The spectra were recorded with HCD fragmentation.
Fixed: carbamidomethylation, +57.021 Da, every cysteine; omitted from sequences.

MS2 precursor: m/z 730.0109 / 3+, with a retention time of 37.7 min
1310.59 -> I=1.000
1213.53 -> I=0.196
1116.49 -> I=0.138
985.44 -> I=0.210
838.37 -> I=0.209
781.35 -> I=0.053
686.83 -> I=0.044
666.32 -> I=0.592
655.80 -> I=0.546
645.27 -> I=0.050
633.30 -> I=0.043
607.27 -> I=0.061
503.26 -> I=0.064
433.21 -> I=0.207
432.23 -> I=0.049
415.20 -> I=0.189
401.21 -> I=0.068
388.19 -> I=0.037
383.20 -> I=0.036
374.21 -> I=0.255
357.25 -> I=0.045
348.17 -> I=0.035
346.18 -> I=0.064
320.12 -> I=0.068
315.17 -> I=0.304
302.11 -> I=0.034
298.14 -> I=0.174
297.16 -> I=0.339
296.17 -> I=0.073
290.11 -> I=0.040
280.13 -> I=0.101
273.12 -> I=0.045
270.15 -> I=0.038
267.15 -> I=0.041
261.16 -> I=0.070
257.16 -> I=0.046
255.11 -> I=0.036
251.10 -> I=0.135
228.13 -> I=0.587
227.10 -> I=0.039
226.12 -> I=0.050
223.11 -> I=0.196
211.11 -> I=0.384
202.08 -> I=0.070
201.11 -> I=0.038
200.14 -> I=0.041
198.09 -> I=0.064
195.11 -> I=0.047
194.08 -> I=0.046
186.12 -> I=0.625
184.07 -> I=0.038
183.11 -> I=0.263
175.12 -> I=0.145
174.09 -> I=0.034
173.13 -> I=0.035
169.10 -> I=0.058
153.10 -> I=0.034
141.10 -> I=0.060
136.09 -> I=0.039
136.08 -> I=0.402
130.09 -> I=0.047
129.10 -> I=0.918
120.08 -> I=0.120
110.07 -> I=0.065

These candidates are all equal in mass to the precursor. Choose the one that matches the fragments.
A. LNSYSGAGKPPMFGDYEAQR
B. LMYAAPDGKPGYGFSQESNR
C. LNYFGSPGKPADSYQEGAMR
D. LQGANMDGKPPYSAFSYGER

Candidate A, LNSYSGAGKPPMFGDYEAQR. b and y ions matched in the spectrum: 14 for A, 2 for B, 2 for C and 2 for D.

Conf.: 99%
Assigned peaks: 120.08 -> F immonium | 136.08 -> Y immonium | 174.09 -> int(NS-28) | 175.12 -> y1 | 184.07 -> int(NS-18) | 186.12 -> int(GK) | 195.11 -> int(PP) | 200.14 -> a2 | 202.08 -> int(NS) | 211.11 -> b2-17 | 223.11 -> int(SY-28) | 228.13 -> b2 | 251.10 -> int(SY) | 257.16 -> int(AGK) | 273.12 -> int(SGAG) | 297.16 -> b3-18 | 298.14 -> b3-17 | 315.17 -> b3 | 320.12 -> int(FGD) | 374.21 -> y3 | 503.26 -> y4 | 607.27 -> y10^2 | 645.27 -> int(PPMFGD) | 655.80 -> y11^2 | 666.32 -> y5 | 781.35 -> y6 | 838.37 -> y7 | 985.44 -> y8 | 1116.49 -> y9 | 1213.53 -> y10 | 1310.59 -> y11